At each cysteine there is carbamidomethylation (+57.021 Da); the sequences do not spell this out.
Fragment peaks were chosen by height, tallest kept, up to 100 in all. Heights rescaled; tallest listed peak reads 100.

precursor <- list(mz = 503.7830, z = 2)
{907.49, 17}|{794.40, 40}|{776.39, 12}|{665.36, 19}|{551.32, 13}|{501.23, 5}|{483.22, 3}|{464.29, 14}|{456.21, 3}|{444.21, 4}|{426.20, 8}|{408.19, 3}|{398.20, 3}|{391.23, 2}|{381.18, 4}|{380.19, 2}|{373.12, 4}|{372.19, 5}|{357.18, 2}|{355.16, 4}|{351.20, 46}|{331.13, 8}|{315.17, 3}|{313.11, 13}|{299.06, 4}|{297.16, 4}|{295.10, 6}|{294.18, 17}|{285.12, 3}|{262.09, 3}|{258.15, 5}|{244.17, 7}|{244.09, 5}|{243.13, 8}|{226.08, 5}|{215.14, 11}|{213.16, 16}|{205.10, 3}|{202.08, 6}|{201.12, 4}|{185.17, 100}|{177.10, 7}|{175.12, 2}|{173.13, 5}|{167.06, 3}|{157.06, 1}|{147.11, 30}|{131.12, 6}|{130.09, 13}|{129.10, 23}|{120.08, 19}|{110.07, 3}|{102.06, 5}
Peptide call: VLENSLGFK
P(correct): 99%
PTMs: none
Elemental formula: C46H75N11O14
Calculated monoisotopic mass: 1005.5495 Da
Precursor mass error: +1.9 ppm
Share of listed intensity explained: 86%
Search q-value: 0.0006
Peptide ends: one end was not made by the enzyme
Residues the ladder does not order: none
Peak identities:
185.17: a2
351.20: y3
794.40: y7
147.11: y1
129.10: y1-H2O
665.36: y6
120.08: imm F
294.18: y2
907.49: y8
213.16: b2
464.29: y4
313.11: internal ENS-H2O
551.32: y5
130.09: y1-NH3
776.39: y7-H2O
215.14: internal LE-CO
331.13: internal ENS
243.13: internal LE
177.10: internal GF-CO
202.08: internal NS
226.08: internal EN-H2O
244.09: internal EN
258.15: internal SLG
173.13: internal SL-CO
102.06: imm E
372.19: internal NSLG
444.21: internal LENS
297.16: internal NSL-H2O
201.12: internal SL
315.17: internal NSL
205.10: internal GF
357.18: internal LEN

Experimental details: The sample was prepared from Rattus norvegicus. Recorded for this sample: method: nanoLC-MS/MS, data-dependent acquisition, label-free. The proteins had been digested by trypsin.